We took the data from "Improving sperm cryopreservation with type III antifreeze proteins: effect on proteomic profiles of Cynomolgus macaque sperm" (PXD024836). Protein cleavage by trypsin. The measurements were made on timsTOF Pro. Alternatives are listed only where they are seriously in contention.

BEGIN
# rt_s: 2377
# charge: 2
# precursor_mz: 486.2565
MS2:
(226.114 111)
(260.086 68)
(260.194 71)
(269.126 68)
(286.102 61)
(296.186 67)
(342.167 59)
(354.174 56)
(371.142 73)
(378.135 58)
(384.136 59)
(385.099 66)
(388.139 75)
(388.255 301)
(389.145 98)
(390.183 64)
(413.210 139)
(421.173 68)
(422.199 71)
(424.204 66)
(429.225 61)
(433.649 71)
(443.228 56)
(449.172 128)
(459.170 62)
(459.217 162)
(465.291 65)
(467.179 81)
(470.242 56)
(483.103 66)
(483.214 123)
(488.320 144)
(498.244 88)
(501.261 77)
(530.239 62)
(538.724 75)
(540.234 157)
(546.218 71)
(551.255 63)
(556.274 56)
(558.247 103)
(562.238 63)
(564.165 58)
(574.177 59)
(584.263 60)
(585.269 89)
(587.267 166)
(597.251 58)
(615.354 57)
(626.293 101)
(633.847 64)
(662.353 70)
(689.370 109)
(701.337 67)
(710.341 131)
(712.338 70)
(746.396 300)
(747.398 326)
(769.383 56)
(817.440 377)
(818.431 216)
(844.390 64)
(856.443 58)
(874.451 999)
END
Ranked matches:
1) PGAGSDVAGIK, very strong, 99%
Modifications: none
Theoretical neutral mass: 970.5084 Da
Mass error: -10.2 ppm
Residues whose order the peaks leave open: S5-V7, A8-G9, I10-K11
Interpreted peaks: y2 +IK (260.194), y4 +AG (388.255), y7 +SDV (689.370), y8 +G (746.396), y9 +A (817.440), y10 +G (874.451), b3 +PGA (226.114), b7 (584.263), b9 +AG (712.338), y10-H2O (856.443), y10-NH3++ (429.225), b6-H2O (467.179), int GSD (260.086)